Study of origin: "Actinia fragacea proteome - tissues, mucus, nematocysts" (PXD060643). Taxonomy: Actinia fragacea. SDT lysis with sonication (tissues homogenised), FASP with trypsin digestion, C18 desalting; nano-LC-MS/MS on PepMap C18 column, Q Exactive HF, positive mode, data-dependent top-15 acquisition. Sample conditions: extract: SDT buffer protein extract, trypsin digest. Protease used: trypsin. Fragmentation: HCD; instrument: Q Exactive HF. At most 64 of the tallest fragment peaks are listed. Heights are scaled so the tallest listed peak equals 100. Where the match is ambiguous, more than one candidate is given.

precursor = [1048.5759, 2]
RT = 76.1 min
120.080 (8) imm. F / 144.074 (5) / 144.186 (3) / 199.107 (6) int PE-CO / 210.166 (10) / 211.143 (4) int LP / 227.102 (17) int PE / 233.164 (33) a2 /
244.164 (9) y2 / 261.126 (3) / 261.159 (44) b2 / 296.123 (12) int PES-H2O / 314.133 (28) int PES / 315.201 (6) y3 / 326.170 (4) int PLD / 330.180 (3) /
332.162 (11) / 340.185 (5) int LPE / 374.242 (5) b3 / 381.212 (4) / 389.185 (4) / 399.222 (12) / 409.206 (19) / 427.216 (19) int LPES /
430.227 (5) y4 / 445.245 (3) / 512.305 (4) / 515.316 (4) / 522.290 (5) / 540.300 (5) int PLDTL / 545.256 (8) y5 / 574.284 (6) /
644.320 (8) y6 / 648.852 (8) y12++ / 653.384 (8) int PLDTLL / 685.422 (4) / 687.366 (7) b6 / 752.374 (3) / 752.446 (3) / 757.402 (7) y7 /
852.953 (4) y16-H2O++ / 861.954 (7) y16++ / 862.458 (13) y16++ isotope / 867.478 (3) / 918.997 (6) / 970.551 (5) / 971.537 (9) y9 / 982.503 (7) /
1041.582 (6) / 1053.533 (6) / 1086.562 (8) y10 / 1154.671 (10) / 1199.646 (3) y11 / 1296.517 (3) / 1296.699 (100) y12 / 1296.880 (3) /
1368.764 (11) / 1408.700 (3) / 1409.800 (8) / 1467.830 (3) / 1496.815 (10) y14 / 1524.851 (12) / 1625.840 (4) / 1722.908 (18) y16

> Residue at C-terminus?
K (lysine).

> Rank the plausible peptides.
FILPESLPLDTLLVDDAPK
Confidence: secure, 99%

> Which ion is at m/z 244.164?
m/z: 244.164 | Ion: y2 | Description: the last 2 residues (PK), charge 1+